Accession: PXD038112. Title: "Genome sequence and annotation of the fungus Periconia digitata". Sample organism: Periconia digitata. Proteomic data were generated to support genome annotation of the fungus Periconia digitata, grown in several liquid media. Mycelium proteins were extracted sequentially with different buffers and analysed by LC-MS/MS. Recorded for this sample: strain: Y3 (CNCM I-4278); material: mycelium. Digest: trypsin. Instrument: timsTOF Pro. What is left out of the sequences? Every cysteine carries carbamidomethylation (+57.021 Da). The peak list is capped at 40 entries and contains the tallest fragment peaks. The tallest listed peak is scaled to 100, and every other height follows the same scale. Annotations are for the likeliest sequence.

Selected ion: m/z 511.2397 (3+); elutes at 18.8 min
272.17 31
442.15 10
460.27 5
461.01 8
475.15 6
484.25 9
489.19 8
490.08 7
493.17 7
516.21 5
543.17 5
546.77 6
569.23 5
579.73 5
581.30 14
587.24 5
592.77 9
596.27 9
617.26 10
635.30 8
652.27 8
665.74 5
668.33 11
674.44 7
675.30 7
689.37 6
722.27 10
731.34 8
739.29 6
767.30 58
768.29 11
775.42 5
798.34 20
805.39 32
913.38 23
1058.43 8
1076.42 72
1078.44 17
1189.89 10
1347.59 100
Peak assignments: 272.17 = y2+, 484.25 = y4+, 581.30 = y5+, 668.33 = y6+, 805.39 = y7+, 592.77 = y10++, 1347.59 = y11+
Best hit: ALYDYTHSPPDPR, probability 99%
Elemental formula: C69H98N18O22
Calculated mass: 1530.7103 Da
Mass error: -8.5 ppm
Bond coverage: 7 of 12
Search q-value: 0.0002
Protein match: Uncharacterized protein (PDIGIT_LOCUS10346, A0A9W4XX79)
Residues: 38-50
Precursor neutral mass: 1530.697 Da
Stretches of unproven order: A1-L2, D4-T6, P10-D11, P12-R13